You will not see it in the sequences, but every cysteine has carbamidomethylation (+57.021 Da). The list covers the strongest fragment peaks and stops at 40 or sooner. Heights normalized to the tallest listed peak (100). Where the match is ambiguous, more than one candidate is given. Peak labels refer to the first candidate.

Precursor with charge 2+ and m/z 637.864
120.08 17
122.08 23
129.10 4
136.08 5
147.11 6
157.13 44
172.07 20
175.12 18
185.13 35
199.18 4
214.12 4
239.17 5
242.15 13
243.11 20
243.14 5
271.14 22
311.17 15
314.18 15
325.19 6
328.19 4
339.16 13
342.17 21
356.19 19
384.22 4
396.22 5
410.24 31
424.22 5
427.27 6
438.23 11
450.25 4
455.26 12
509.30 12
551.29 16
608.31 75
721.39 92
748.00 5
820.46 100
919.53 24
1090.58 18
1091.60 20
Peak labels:
- immonium F, 120.08
- a2, 157.13
- internal GN, 172.07
- y1, 175.12
- b2, 185.13
- internal NV, 214.12
- b3, 242.15
- internal AGN, 243.11
- internal GNV, 271.14
- a4, 328.19
- b4-NH3, 339.16
- internal AGNV, 342.17
- b4, 356.19
- a5, 427.27
- b5-NH3, 438.23
- y4, 450.25
- b5, 455.26
- y5, 551.29
- y6, 608.31
- y7, 721.39
- y8, 820.46
- y9, 919.53
Best match: LAGNVVLGTAGFR - very high
Modified residues: none
Calculated monoisotopic mass: 1273.7143 Da
Bonds covered: 9 of 12
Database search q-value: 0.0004
Order not shown by the fragments: L1-A2, A10-F12

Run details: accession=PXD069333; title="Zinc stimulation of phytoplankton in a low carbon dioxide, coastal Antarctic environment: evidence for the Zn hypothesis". Conditions of this sample: organism: marine phytoplankton community (marine metagenome); material: seawater particulate biomass on GFF filter; setting: coastal Antarctic surface ocean, shipboard incubation; treatment: zinc. Proteins were proteolysed with trypsin. MS instrument: Orbitrap Fusion.